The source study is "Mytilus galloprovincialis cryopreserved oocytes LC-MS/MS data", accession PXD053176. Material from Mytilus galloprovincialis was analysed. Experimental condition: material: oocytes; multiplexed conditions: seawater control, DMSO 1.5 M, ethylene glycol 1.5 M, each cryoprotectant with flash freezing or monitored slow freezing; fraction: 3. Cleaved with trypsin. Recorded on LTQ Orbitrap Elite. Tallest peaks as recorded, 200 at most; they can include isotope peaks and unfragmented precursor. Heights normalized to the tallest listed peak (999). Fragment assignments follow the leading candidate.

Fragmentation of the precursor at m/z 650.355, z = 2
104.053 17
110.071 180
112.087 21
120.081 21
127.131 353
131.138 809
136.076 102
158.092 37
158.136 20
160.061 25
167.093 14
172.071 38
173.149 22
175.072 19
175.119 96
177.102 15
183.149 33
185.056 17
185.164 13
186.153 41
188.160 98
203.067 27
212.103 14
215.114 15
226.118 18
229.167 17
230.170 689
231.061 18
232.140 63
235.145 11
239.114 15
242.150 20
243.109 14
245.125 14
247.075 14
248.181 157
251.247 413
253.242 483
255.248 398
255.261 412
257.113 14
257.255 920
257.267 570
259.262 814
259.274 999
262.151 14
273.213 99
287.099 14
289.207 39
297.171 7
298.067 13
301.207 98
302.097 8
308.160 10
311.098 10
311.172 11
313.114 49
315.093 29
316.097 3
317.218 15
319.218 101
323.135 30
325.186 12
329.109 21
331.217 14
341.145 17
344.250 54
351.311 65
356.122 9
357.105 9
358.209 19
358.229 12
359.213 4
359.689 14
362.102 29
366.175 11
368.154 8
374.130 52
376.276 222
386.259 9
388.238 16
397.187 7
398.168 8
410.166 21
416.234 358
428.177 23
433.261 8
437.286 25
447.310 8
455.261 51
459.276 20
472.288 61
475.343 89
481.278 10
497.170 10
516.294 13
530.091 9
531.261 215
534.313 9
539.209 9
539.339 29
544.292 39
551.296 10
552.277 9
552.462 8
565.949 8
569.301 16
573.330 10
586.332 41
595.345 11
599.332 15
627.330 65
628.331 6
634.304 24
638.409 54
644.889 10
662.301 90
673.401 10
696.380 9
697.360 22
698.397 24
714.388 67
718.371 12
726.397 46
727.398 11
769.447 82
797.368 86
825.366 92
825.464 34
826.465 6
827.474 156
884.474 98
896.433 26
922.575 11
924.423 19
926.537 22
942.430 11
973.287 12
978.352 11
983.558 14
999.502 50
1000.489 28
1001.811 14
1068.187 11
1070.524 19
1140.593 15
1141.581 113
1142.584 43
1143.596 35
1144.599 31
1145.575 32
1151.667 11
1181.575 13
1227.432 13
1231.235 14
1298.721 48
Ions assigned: 376.276 is y1+, 475.343 is y2+, 638.409 is y3+, 769.447 is y4+, 884.474 is y5+, 999.502 is y6+, 301.207 is b1+, 416.234 is b2+, 531.261 is b3+, 662.301 is b4+, 825.366 is b5+, 273.213 is a1+, 388.238 is a2+, 634.304 is a4+, 797.368 is a5+, 104.053 is Imm-M, 136.076 is Imm-Y, 230.170 is tag ion, 127.131 is tag reporter, 131.138 is tag reporter
Shortlist:
1. (tmt)-AN(deam)DMYVK(tmt) (confidence 0.99)
Mods: a TMT 6/10/11-plex tag on the N-terminus, deamidation on N2 and a TMT 6/10/11-plex tag on K7
Monoisotopic mass: 1298.6946 Da
Intensity explained: 30%
Bonds covered: 6 of 6
From protein: VWFD domain-containing protein (MGAL_10B075027, A0A8B6DL53)
Position in protein: 704-710